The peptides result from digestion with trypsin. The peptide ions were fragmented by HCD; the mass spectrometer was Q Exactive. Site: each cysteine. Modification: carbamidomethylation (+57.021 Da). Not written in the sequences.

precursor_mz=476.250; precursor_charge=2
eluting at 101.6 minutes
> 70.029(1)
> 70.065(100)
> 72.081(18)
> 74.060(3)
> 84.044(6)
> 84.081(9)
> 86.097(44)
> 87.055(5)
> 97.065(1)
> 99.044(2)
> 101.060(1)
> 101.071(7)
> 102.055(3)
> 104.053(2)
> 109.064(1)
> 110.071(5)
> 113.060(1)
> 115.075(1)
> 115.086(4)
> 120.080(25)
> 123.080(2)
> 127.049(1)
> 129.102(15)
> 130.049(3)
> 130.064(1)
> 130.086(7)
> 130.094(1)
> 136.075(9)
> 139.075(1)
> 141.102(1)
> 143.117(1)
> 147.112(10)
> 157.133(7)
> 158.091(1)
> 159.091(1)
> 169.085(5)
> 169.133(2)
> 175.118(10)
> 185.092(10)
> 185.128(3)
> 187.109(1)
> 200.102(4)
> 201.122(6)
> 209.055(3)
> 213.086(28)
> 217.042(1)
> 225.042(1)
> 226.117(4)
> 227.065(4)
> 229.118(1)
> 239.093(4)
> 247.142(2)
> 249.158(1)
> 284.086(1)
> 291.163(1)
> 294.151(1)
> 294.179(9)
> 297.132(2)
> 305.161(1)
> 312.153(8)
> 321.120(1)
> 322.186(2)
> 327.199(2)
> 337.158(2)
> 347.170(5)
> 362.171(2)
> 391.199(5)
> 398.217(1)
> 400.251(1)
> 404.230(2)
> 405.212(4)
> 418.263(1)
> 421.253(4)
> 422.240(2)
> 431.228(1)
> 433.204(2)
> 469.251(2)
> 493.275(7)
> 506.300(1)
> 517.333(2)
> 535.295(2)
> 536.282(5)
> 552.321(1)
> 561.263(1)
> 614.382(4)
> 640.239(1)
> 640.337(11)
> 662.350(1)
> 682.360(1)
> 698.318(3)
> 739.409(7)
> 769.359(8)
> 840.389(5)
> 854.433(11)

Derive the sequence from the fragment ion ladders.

Given a precursor m/z of 476.250 and a charge of 2+, the neutral mass equals 950.485 Da.

The y-ion series, read from the C-terminus, with a start of 19.018 (water plus a proton):
y1 147.112: +128.094 = K
y2 294.179: +147.067 = F
y3 422.240: +128.061 = Q
y4 493.275: +71.035 = A
y5 640.337: +147.062 = F
y6 739.409: +99.072 = V
y7 854.433: +115.024 = D
Final y -> MH+: 97.06 = P

From a start of one proton (1.007), the b ions read from the N-terminal end:
b2 213.086: +212.079 = a mass that would fit D + P
b3 312.153: +99.067 = V

For the matched peptide, PDVFAQFK, the calculated mass is 950.486 Da.

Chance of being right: 0.99
Peak assignments: 147.112 [y1] | 294.179 [y2] | 422.240 [y3] | 493.275 [y4] | 247.142 [y4 2+] | 640.337 [y5] | 739.409 [y6] | 854.433 [y7] | 213.086 [b2] | 312.153 [b3] | 129.102 [y1-H2O] | 130.086 [y1-NH3] | 404.230 [y3-H2O] | 405.212 [y3-NH3] | 185.092 [a2] | 200.102 [internal AQ] | 347.170 [internal FAQ] | 362.171 [internal DVF] | 433.204 [internal DVFA] | 70.065 [imm P] | 72.081 [imm V] | 84.044 [imm Q-NH3] | 84.081 [imm K-NH3] | 101.071 [imm Q] | 120.080 [imm F]